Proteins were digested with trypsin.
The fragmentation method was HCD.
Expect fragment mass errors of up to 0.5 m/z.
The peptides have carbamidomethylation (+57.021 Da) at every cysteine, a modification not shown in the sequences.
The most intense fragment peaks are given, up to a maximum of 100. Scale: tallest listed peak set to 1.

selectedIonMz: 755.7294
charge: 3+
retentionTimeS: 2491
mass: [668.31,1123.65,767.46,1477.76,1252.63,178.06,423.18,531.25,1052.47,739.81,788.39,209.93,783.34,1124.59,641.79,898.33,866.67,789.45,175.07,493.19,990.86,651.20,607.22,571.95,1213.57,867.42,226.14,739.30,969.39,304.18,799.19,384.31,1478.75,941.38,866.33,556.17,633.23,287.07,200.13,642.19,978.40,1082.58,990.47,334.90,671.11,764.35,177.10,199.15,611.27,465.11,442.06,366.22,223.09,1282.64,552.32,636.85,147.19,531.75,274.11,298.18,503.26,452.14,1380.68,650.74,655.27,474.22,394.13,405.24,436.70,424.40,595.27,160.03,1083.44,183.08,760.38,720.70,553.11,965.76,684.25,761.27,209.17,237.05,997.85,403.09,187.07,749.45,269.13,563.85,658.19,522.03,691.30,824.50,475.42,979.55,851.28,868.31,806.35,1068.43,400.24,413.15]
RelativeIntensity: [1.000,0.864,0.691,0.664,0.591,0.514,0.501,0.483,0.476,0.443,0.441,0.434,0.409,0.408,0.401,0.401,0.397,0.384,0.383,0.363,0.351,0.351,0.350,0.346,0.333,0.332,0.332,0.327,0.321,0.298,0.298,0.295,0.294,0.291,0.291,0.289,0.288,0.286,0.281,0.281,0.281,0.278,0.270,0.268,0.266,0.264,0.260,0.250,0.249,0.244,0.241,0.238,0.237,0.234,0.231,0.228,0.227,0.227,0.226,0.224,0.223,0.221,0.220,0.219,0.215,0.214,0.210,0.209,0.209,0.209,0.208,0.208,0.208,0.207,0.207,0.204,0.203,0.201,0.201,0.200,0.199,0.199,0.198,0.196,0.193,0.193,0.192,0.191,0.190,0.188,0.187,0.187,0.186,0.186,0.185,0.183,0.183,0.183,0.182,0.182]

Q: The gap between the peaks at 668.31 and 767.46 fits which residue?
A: The distance between the peaks is 99.15, which fits the residue mass of valine (V), 99.07.

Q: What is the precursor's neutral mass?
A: 2264.166 Da, obtained as 3 × (m/z − 1.00728).

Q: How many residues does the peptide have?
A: Residues: 20.

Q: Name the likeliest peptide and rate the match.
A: VSVHVEHPQEASVVVHQVER
Conf.: 99%
Alternatives: none

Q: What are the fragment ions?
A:
y1 175.07
b2 187.07
y2-NH3 287.07
y2 304.18
y6++ 384.31
y3 403.09
b4-H2O or b11+++ 405.24
b4 423.18
y13+++ 493.19
y4 531.25
b10++ 571.95
b11++ 607.22
b12-H2O++ 641.79
b12++ 650.74
y5 668.31
y12++ or b13-H2O++ 691.30
y13++ 739.81
a7 760.38
y6 767.46
b7 788.39
y7 866.33
y17++ 990.86
y9 1052.47
y10 1123.65
y10 13C 1124.59
b11 1213.57
y11 1252.63
y12 1380.68
y13 1477.76
y13 13C 1478.75

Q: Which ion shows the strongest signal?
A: The annotation at m/z 668.31 is y5, which stands for the last 5 residues (HQVER), charge 1+.

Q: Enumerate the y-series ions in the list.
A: y1, y2, y3, y4, y5, y6, y7, y9, y10, y11, y12, y13 and y17.